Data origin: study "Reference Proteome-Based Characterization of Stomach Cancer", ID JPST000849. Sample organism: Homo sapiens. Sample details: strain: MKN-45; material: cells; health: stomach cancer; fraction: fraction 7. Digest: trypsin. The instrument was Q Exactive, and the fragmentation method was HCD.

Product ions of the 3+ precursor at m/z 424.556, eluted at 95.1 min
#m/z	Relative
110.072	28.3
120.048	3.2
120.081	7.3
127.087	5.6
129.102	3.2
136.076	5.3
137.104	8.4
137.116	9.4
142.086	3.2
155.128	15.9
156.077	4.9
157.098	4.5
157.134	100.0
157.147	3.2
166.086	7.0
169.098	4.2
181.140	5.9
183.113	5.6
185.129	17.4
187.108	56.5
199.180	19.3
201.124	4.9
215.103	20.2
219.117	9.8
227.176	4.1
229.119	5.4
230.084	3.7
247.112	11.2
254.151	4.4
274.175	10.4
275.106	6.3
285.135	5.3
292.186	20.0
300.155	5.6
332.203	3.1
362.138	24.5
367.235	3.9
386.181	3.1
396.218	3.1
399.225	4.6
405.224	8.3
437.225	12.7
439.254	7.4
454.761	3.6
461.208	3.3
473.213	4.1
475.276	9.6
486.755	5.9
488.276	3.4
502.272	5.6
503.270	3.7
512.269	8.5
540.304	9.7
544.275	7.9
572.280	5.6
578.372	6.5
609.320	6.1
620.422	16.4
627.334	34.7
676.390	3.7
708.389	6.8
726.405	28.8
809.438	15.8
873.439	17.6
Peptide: ALDVM[Oxidation]VSTFHK[Label:13C(6)15N(2)]
Estimated confidence: secure
PTMs: oxidation on M5 and a heavy SILAC label on K11; Chemical formula: C50[13C]6H90N12[15N]2O17S; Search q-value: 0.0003; Protein match: Protein S100-A4 (S100A4, P26447)
Ion assignments: immonium H 110.072; immonium F 120.081; y1-H2O 137.116; y1 155.128; a2 157.134; int(VS-H2O) 169.098; b2 185.129; int(VS) 187.108; int(LD-CO) 201.124; int(DV) 215.103; int(VM[Oxidation]-CO) 219.117; int(LD) 229.119; int(VM[Oxidation]) 247.112; y2-H2O 274.175; int(FH) 285.135; y2 292.186; b3 300.155; int(DVM[Oxidation]) 362.138; int(TFH) 386.181; b4 399.225; y7-CH4SO++ 405.224; y7++ 437.225; y3 439.254; y8-CH4SO++ 454.761; int(DVM[Oxidation]V) 461.208; int(STFH) 473.213; y8++ 486.755; y9-CH4SO++ 512.269; y4 540.304; y9++ 544.275; y5-H2O 609.320; y5 627.334; y6-H2O 708.389; y6 726.405; y7-CH4SO 809.438; y7 873.439